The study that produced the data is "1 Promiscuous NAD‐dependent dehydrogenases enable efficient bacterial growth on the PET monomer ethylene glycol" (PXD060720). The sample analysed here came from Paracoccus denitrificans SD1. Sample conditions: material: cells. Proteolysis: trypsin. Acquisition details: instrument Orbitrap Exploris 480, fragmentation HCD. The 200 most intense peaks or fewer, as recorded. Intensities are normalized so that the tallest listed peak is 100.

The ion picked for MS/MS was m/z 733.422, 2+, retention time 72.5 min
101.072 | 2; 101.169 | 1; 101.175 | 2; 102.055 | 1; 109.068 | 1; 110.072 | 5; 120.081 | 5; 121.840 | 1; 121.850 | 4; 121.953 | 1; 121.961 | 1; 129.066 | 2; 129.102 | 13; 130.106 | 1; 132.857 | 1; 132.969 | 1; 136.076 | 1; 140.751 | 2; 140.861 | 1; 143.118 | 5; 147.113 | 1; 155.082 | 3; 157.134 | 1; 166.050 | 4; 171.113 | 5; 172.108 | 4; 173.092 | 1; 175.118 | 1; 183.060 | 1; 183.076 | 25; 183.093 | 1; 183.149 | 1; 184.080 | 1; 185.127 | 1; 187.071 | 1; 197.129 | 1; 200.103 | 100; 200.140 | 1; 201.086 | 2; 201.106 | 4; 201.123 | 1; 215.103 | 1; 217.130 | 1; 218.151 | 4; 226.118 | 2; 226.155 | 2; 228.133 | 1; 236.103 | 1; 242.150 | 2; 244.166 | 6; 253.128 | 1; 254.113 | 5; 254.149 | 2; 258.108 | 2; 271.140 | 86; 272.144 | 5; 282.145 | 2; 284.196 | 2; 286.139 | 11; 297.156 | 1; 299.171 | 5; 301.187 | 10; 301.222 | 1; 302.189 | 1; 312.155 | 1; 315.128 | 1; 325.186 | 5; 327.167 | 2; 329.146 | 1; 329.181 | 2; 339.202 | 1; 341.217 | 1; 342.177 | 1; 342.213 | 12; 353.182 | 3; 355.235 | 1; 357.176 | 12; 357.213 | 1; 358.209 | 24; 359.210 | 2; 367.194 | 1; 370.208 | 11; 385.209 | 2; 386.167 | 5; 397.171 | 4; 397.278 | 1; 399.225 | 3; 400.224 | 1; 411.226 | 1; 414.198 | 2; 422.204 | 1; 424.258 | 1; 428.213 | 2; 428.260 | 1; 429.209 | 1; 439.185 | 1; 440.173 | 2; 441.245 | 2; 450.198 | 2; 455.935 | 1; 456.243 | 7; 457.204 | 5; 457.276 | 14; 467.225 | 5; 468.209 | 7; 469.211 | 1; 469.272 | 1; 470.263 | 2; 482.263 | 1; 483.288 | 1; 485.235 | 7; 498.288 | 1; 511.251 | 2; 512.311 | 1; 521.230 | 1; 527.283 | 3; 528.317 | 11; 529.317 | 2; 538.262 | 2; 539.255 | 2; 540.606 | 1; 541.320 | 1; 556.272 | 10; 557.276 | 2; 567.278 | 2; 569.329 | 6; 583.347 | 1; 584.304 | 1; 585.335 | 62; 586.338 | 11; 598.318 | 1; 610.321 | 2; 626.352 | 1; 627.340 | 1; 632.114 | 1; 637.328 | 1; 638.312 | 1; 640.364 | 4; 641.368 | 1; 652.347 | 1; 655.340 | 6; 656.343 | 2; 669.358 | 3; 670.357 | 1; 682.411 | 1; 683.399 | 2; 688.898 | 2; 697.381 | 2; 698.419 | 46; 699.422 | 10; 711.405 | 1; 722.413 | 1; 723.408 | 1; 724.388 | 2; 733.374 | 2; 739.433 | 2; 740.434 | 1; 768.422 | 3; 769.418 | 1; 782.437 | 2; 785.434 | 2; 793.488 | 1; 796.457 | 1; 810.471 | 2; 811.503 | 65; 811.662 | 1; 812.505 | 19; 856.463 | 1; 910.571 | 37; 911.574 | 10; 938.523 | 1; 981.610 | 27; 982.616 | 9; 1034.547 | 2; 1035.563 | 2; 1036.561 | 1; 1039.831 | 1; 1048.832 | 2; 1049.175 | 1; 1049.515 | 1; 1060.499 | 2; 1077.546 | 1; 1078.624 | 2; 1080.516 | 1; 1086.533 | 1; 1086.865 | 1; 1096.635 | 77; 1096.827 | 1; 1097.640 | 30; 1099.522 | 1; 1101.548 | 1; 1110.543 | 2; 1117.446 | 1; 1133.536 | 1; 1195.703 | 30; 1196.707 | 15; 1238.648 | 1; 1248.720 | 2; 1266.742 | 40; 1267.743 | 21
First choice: AQAVDAVLLGAVGGPK
Confidence: near certain, 99%
Alternatives: nothing close
Modified residues: none | Theoretical neutral mass: 1464.8300 Da | Explained intensity: 84% | Cleavages seen: 14 of 15 | Source protein: 3-isopropylmalate dehydrogenase (leuB, A1AZ60) | Taxon: Paracoccus denitrificans
Interpreted peaks: 101.072 = immonium Q | 129.066 = internal GA | 129.102 = y1-H2O | 130.106 = y1-H2O+i | 143.118 = internal AV-CO | 147.113 = y1 | 155.082 = internal GP | 171.113 = internal AV | 172.108 = a2 | 183.076 = b2-NH3 | 184.080 = b2-NH3+i | 187.071 = internal DA | 200.103 = b2 | 201.106 = b2+i | 215.103 = internal VD | 226.155 = y2-H2O | 228.133 = internal GAV | 242.150 = internal LGA | 244.166 = y2 | 253.128 = b3-H2O | 254.113 = b3-NH3 | 271.140 = b3 | 272.144 = b3+i | 284.196 = internal AVL | 286.139 = internal AVD | 299.171 = internal QAV | 301.187 = y3 | 302.189 = y3+i | 341.217 = internal LGAV | 342.213 = a4 | 353.182 = b4-NH3 | 355.235 = internal LLGA | 357.176 = internal AVDA | 358.209 = y4 | 359.210 = y4+i | 370.208 = b4 | 385.209 = internal VDAV | 397.278 = internal AVLL | 399.225 = internal DAVL | 414.198 = internal QAVD | 457.276 = y5 | 467.225 = b5-H2O | 468.209 = b5-NH3 | 469.211 = b5-NH3+i | 485.235 = b5 | 528.317 = y6 | 529.317 = y6+i | 538.262 = b6-H2O | 556.272 = b6 | 557.276 = b6+i | 585.335 = y7 | 586.338 = y7+i | 637.328 = b7-H2O | 638.312 = b7-NH3 | 655.340 = b7 | 656.343 = b7+i | 688.898 = y15-H2O²⁺ | 698.419 = y8 | 699.422 = y8+i | 740.434 = a8 | 768.422 = b8 | 811.503 = y9 | 812.505 = y9+i | 910.571 = y10 | 911.574 = y10+i | 938.523 = b10 | 981.610 = y11 | 982.616 = y11+i | 1078.624 = y12-H2O | 1096.635 = y12 | 1097.640 = y12+i | 1195.703 = y13 | 1196.707 = y13+i | 1248.720 = y14-H2O | 1266.742 = y14 | 1267.743 = y14+i